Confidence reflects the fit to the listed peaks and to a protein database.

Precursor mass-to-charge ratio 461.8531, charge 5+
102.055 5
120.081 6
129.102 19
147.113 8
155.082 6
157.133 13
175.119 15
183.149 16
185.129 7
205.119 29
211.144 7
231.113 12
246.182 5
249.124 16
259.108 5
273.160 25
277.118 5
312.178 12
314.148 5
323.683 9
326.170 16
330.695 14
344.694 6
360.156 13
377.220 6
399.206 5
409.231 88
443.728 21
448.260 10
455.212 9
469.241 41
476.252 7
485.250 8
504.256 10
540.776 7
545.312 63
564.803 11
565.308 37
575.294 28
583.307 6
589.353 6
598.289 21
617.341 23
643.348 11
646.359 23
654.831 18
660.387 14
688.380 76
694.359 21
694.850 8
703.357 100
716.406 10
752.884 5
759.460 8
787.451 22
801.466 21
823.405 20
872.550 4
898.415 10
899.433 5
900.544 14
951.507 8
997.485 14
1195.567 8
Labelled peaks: 175.119 y1; 312.178 y2; 409.231 y3; 205.119 y3 2+; 694.359 y6; 823.405 y7; 951.507 y8; 476.252 y8 2+; 540.776 y9 2+; 1195.567 y10; 598.289 y10 2+; 654.831 y11 2+; 703.357 y12 2+; 469.241 y12 3+; 752.884 y13 2+; 185.129 b2; 688.380 b6; 344.694 b6 2+; 801.466 b7; 694.850 y12-NH3 2+; 157.133 a2; 660.387 a6; 183.149 internal PL-CO; 211.144 internal PL; 326.170 internal PLD; 455.212 internal PLDE; 504.256 internal SRPY; 583.307 internal PLDEK; 102.055 imm(E)
Possible peptides:
#1 IASRPYIVPLDEKEEGVPHR [99%]
Modifications: none
Monoisotopic mass: 2304.2226 Da
Precursor error: +2.8 ppm
Matched intensity: 56%
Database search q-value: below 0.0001
From protein: NUDIX hydrolase (Amuc_0278, B2UMR4)
Protein's organism: Akkermansia muciniphila
Measured neutral mass: 2304.229 Da
Probably mixed in: EFTPAMVK, charge 2, m/z 461.74; its peaks: 147.113 y1; 246.182 y2; 277.118 b2; 377.220 y3; 448.260 y4; 545.312 y5; 646.359 y6

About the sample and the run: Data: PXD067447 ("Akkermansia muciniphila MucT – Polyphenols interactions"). Sampled organism(s): Akkermansia muciniphila ATCC BAA-835. Sample conditions: strain: MucT (ATCC BAA-835); material: cells; medium: basal medium; treatment: vehicle control; time: 21 h. Protease used: trypsin. Tandem mass spectra were obtained on Orbitrap Exploris 480 by means of HCD fragmentation.